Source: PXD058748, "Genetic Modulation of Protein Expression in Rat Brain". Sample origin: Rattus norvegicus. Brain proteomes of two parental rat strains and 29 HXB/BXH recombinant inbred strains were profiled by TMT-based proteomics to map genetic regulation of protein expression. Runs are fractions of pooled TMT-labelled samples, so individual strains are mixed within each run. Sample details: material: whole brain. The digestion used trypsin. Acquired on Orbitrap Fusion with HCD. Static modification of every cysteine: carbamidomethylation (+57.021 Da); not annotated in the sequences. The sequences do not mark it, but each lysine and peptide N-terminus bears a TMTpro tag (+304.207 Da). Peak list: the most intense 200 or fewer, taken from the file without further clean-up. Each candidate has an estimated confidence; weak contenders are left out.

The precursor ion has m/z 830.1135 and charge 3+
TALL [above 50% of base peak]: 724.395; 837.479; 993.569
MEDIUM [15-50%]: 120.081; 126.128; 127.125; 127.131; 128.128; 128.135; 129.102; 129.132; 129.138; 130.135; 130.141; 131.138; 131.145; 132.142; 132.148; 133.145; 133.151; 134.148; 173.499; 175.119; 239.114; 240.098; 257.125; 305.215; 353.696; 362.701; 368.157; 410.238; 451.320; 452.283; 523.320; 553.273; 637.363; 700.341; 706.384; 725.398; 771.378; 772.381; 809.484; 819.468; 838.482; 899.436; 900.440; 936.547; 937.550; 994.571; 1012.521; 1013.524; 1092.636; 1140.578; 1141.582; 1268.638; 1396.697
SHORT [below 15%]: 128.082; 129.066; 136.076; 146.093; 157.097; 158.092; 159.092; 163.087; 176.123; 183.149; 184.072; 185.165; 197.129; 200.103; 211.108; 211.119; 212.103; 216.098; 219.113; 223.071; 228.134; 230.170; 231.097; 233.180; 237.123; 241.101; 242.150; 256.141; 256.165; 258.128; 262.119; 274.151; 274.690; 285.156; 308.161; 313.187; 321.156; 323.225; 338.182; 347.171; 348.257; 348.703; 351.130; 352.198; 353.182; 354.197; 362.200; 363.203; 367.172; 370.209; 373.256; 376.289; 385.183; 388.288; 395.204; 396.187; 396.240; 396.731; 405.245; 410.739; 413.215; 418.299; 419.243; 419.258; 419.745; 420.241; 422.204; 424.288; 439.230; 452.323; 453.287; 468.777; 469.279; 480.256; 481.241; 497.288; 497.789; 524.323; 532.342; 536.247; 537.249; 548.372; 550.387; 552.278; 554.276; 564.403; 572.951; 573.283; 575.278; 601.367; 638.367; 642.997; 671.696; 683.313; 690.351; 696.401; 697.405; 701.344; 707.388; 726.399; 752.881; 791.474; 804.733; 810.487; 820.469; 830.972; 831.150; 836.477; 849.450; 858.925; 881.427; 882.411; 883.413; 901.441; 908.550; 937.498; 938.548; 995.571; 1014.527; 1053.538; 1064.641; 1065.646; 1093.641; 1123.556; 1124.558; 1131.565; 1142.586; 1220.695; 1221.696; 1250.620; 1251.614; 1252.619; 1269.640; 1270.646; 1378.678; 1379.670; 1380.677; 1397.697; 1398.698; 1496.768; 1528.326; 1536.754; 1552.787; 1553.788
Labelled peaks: 175.119 (y1 +R), 338.182 (y2 +Y), 439.230 (y3 +T), 553.273 (y4 +N), 700.341 (y5 +F), 771.378 (y6 +A), 899.436 (y7 +Q), 1012.521 (y8 +L), 1140.578 (y9 +Q), 1268.638 (y10 +Q), 1396.697 (y11 +Q), 1552.787 (y13 +GV), 452.283 (b1 +F), 523.320 (b2 +A), 637.363 (b3 +N), 724.395 (b4 +S), 837.479 (b5 +L), 936.547 (b6 +V), 993.569 (b7 +G), 1092.636 (b8 +V), 1220.695 (b9 +Q), 158.092 (y1-NH3), 321.156 (y2-NH3), 422.204 (y3-NH3), 536.247 (y4-NH3), 683.313 (y5-NH3), 881.427 (y7-H2O), 882.411 (y7-NH3), 1123.556 (y9-NH3), 1250.620 (y10-H2O), 1251.614 (y10-NH3), 1378.678 (y11-H2O), 1379.670 (y11-NH3), 706.384 (b4-H2O), 819.468 (b5-H2O), 424.288 (a1), 696.401 (a4), 809.484 (a5), 908.550 (a6), 1064.641 (a8), 129.102 (int VG-CO), 157.097 (int VG), 200.103 (int QA), 216.098 (int NT), 219.113 (int AF), 228.134 (int VQ), 242.150 (int QL), 256.165 (int VGV), 257.125 (int QQ), 262.119 (int FN), 285.156 (int GVQ), 313.187 (int LQA), 347.171 (int QAF), 370.209 (int QQL), 385.183 (int QQQ), 413.215 (int GVQQ), 120.081 (immonium F), 136.076 (immonium Y), 305.215 (whole tag), 126.128 (tag reporter), 127.125 (tag reporter), 127.131 (tag reporter), 128.128 (tag reporter), 128.135 (tag reporter), 129.132 (tag reporter), 129.138 (tag reporter), 130.135 (tag reporter), 130.141 (tag reporter), 131.138 (tag reporter), 131.145 (tag reporter), 132.142 (tag reporter), 132.148 (tag reporter), 133.145 (tag reporter), 133.151 (tag reporter), 134.148 (tag reporter), 176.123 (y1 isotope), 258.128 (int QQ isotope), 453.287 (b1 isotope), 524.323 (b2 isotope), 537.249 (y4-NH3 isotope), 554.276 (y4 isotope), 638.367 (b3 isotope), 697.405 (a4 isotope), 701.344 (y5 isotope), 707.388 (b4-H2O isotope), 725.398 (b4 isotope), 726.399 (b4 2nd isotope), 772.381 (y6 isotope), 810.487 (a5 isotope), 820.469 (b5-H2O isotope), 838.482 (b5 isotope), 883.413 (y7-NH3 isotope), 900.440 (y7 isotope), 901.441 (y7 2nd isotope), 937.550 (b6 isotope), 938.548 (b6 2nd isotope), 994.571 (b7 isotope), 995.571 (b7 2nd isotope), 1013.524 (y8 isotope), 1014.527 (y8 2nd isotope), 1065.646 (a8 isotope), 1093.641 (b8 isotope), 1124.558 (y9-NH3 isotope), 1141.582 (y9 isotope), 1142.586 (y9 2nd isotope), 1221.696 (b9 isotope), 1252.619 (y10-NH3 isotope), 1269.640 (y10 isotope), 1270.646 (y10 2nd isotope), 1380.677 (y11-NH3 isotope), 1397.697 (y11 isotope), 1398.698 (y11 2nd isotope), 1553.788 (y13 isotope)
Candidates, best first:
1. FANSLVGVQQQLQAFNTYR	secure, 99%
Modifications: only the fixed ones
Chemical formula: C106[13C]7H175N29[15N]2O32
Error: -0.3 ppm
From protein: Spectrin beta chain (Sptbn1, A6JQC5)
Residues: 330-348
Organism: Rattus norvegicus
Order not shown by the fragments: none